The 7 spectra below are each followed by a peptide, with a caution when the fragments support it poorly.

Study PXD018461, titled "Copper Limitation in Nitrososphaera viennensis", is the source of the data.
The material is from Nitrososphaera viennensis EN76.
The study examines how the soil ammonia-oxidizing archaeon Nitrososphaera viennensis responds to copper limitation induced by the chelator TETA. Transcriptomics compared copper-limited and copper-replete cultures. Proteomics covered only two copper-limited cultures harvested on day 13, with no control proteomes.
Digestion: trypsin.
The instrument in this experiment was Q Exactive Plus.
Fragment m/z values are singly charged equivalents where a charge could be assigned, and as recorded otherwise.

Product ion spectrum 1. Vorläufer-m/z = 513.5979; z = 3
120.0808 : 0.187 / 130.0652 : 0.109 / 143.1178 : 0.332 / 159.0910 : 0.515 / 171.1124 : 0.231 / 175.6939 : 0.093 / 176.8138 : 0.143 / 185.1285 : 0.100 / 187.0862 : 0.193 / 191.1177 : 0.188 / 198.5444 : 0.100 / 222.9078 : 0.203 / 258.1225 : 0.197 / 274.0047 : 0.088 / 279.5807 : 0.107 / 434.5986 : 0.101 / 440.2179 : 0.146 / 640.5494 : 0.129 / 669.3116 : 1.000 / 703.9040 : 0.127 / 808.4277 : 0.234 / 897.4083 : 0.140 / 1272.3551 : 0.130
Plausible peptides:
* VAIAWTLDPHEMR | 0.90
Molecular formula: C69H107N19O19S
Protein match: UDP-N-acetyl-D-mannosamine dehydrogenase (NVIE_007590, A0A060HHE4)
Protein's organism: Nitrososphaera viennensis
Order taken from the database: V1-A2, I3-T6, L7-D8, P9-R13
Annotation:
120.0808 : 0.187 <n/a> / 130.0652 : 0.109 <n/a> / 143.1178 : 0.332 <a2> / 159.0910 : 0.515 <immonium W> / 171.1124 : 0.231 <b2> / 175.6939 : 0.093 <n/a> / 176.8138 : 0.143 <n/a> / 185.1285 : 0.100 <int AI> / 187.0862 : 0.193 <n/a> / 191.1177 : 0.188 <n/a> / 198.5444 : 0.100 <n/a> / 222.9078 : 0.203 <n/a> / 258.1225 : 0.197 <int AW> / 274.0047 : 0.088 <n/a> / 279.5807 : 0.107 <n/a> / 434.5986 : 0.101 <n/a> / 440.2179 : 0.146 <y7-H2O^2+> / 640.5494 : 0.129 <n/a> / 669.3116 : 1.000 <y5> / 703.9040 : 0.127 <n/a> / 808.4277 : 0.234 <n/a> / 897.4083 : 0.140 <y7> / 1272.3551 : 0.130 <n/a>

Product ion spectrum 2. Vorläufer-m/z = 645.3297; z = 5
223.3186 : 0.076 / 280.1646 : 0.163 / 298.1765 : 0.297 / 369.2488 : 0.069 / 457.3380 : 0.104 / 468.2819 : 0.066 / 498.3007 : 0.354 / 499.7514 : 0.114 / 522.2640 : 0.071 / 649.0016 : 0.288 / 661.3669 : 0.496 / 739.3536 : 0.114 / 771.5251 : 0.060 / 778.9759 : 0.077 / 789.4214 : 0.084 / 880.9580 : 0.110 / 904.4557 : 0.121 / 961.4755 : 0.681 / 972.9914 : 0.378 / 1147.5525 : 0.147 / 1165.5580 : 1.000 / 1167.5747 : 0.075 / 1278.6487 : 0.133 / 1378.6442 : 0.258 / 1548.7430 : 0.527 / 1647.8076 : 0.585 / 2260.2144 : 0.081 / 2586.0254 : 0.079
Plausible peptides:
* VRELYQDGFGIPSLVAVHQDHTGRAWDR | 0.90
Molecular formula: C143H216N44O42
Protein match: Ketol-acid reductoisomerase (NADP(+)) (ilvC, A0A060HPS6)
Protein's organism: Nitrososphaera viennensis
Order taken from the database: V1-L4, F9-G10, P12-S13, H18-D20, H21-R28
Annotation:
223.3186 : 0.076 <n/a> / 280.1646 : 0.163 <int IPS-H2O> / 298.1765 : 0.297 <int IPS> / 369.2488 : 0.069 <n/a> / 457.3380 : 0.104 <n/a> / 468.2819 : 0.066 <int PSLVA> / 498.3007 : 0.354 <b4> / 499.7514 : 0.114 <y8^2+> / 522.2640 : 0.071 <n/a> / 649.0016 : 0.288 <y17^3+> / 661.3669 : 0.496 <b5> / 739.3536 : 0.114 <y12^2+> / 771.5251 : 0.060 <n/a> / 778.9759 : 0.077 <n/a> / 789.4214 : 0.084 <b6> / 880.9580 : 0.110 <y15^2+> / 904.4557 : 0.121 <b7> / 961.4755 : 0.681 <b8> / 972.9914 : 0.378 <y17^2+> / 1147.5525 : 0.147 <b10-H2O> / 1165.5580 : 1.000 <b10> / 1167.5747 : 0.075 <n/a> / 1278.6487 : 0.133 <b11> / 1378.6442 : 0.258 <y11> / 1548.7430 : 0.527 <y13> / 1647.8076 : 0.585 <y14> / 2260.2144 : 0.081 <n/a> / 2586.0254 : 0.079 <n/a>

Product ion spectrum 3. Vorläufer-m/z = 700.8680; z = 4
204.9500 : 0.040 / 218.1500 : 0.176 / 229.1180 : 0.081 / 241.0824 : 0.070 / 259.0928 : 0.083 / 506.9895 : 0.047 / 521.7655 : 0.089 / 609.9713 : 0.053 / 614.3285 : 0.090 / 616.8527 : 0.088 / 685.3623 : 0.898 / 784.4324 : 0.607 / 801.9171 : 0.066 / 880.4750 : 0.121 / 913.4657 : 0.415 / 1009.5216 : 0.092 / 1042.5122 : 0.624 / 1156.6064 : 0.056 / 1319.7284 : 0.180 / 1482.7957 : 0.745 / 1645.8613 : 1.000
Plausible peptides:
* SLRDAAAVEELYYSPSLRETIAFAK | 0.90
Molecular formula: C126H198N32O40
Protein match: Putative NorQ like ATPase (NVIE_017710, A0A060HLD6)
Protein's organism: Nitrososphaera viennensis
Order taken from the database: S1-A6, P15-F23, A24-K25
Annotation:
204.9500 : 0.040 <n/a> / 218.1500 : 0.176 <y2> / 229.1180 : 0.081 <int VE> / 241.0824 : 0.070 <int EE-H2O> / 259.0928 : 0.083 <int EE> / 506.9895 : 0.047 <n/a> / 521.7655 : 0.089 <b10^2+> / 609.9713 : 0.053 <n/a> / 614.3285 : 0.090 <b6> / 616.8527 : 0.088 <y11^2+> / 685.3623 : 0.898 <b7> / 784.4324 : 0.607 <b8> / 801.9171 : 0.066 <n/a> / 880.4750 : 0.121 <n/a> / 913.4657 : 0.415 <b9> / 1009.5216 : 0.092 <n/a> / 1042.5122 : 0.624 <b10> / 1156.6064 : 0.056 <y21-NH3^2+> / 1319.7284 : 0.180 <y12> / 1482.7957 : 0.745 <y13> / 1645.8613 : 1.000 <y14>

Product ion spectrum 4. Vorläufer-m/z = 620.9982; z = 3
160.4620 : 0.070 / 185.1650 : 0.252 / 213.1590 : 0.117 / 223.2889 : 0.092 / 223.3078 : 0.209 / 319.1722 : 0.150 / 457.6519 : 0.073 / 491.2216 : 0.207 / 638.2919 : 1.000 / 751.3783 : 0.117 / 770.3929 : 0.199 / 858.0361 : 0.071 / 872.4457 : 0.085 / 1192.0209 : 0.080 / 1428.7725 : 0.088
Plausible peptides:
* VINGASDLLVQIFGDSGR | 0.90
Molecular formula: C81H133N23O27
Protein match: Putative endoribonuclease L-PSP (NVIE_010480, A0A060HIA8)
Protein's organism: Nitrososphaera viennensis
Order taken from the database: V1-I2, N3-L8, L9-Q11, G14-D15, S16-R18
Annotation:
160.4620 : 0.070 <n/a> / 185.1650 : 0.252 <a2> / 213.1590 : 0.117 <b2> / 223.2889 : 0.092 <n/a> / 223.3078 : 0.209 <n/a> / 319.1722 : 0.150 <y3> / 457.6519 : 0.073 <n/a> / 491.2216 : 0.207 <y5> / 638.2919 : 1.000 <y6> / 751.3783 : 0.117 <y7> / 770.3929 : 0.199 <b8> / 858.0361 : 0.071 <n/a> / 872.4457 : 0.085 <y17-H2O^2+> / 1192.0209 : 0.080 <n/a> / 1428.7725 : 0.088 <n/a>

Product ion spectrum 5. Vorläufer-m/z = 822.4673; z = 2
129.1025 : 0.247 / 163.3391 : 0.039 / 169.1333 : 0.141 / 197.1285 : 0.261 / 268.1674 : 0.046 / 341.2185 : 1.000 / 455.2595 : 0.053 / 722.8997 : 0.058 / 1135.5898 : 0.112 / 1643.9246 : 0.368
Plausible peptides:
* KAPVINAYGFKNPPK | 0.90
Molecular formula: C78H122N20O19
Protein match: Putative myo-inositol-1-phosphate synthase (NVIE_008100, A0A060HP99)
Protein's organism: Nitrososphaera viennensis
Order taken from the database: K1-A2, P3-I5, N6-K11, P13-K15
Annotation:
129.1025 : 0.247 <y1-H2O> / 163.3391 : 0.039 <n/a> / 169.1333 : 0.141 <int PV-CO> / 197.1285 : 0.261 <int PV> / 268.1674 : 0.046 <int APV> / 341.2185 : 1.000 <y3> / 455.2595 : 0.053 <y4> / 722.8997 : 0.058 <y13^2+> / 1135.5898 : 0.112 <y10> / 1643.9246 : 0.368 <p>

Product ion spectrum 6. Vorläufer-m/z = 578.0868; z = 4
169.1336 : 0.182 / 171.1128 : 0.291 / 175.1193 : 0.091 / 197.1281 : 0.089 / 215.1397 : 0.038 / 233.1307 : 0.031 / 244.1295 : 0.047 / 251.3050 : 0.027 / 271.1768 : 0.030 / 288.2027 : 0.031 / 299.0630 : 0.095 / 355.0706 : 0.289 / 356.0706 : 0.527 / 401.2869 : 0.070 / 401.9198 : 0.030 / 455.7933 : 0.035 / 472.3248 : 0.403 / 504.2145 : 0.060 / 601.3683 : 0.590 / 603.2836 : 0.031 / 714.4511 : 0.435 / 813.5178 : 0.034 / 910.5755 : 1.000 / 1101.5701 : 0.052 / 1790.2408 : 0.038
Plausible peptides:
* AVMDKEVKEQIKPVLEAILR | 0.90
Molecular formula: C103H181N27O30S
Protein match: Uncharacterized protein (NVIE_010520, A0A060HF58)
Protein's organism: Nitrososphaera viennensis
Order taken from the database: A1-V2, M3-K12
Annotation:
169.1336 : 0.182 <int PV-CO> / 171.1128 : 0.291 <b2> / 175.1193 : 0.091 <y1> / 197.1281 : 0.089 <int PV> / 215.1397 : 0.038 <n/a> / 233.1307 : 0.031 <n/a> / 244.1295 : 0.047 <int DK> / 251.3050 : 0.027 <n/a> / 271.1768 : 0.030 <y2-NH3> / 288.2027 : 0.031 <y2> / 299.0630 : 0.095 <n/a> / 355.0706 : 0.289 <n/a> / 356.0706 : 0.527 <n/a> / 401.2869 : 0.070 <y3> / 401.9198 : 0.030 <n/a> / 455.7933 : 0.035 <y8^2+> / 472.3248 : 0.403 <y4> / 504.2145 : 0.060 <int MDKE> / 601.3683 : 0.590 <y5> / 603.2836 : 0.031 <n/a> / 714.4511 : 0.435 <y6> / 813.5178 : 0.034 <y7> / 910.5755 : 1.000 <y8> / 1101.5701 : 0.052 <n/a> / 1790.2408 : 0.038 <n/a>

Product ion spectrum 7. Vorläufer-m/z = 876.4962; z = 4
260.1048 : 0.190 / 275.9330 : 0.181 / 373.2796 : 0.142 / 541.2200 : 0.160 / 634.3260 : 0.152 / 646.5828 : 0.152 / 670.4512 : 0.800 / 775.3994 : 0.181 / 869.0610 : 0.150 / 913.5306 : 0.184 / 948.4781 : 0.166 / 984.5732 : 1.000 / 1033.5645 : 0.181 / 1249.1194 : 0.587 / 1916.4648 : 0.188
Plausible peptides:
* ASNEIFIGKKPLMTYVTATLVQLANEPTVIIK | 0.60
Annotation:
260.1048 : 0.190 <n/a> / 275.9330 : 0.181 <n/a> / 373.2796 : 0.142 <y3> / 541.2200 : 0.160 <n/a> / 634.3260 : 0.152 <n/a> / 646.5828 : 0.152 <n/a> / 670.4512 : 0.800 <y6> / 775.3994 : 0.181 <b7> / 869.0610 : 0.150 <n/a> / 913.5306 : 0.184 <y8> / 948.4781 : 0.166 <n/a> / 984.5732 : 1.000 <y9> / 1033.5645 : 0.181 <b19^2+> / 1249.1194 : 0.587 <n/a> / 1916.4648 : 0.188 <n/a>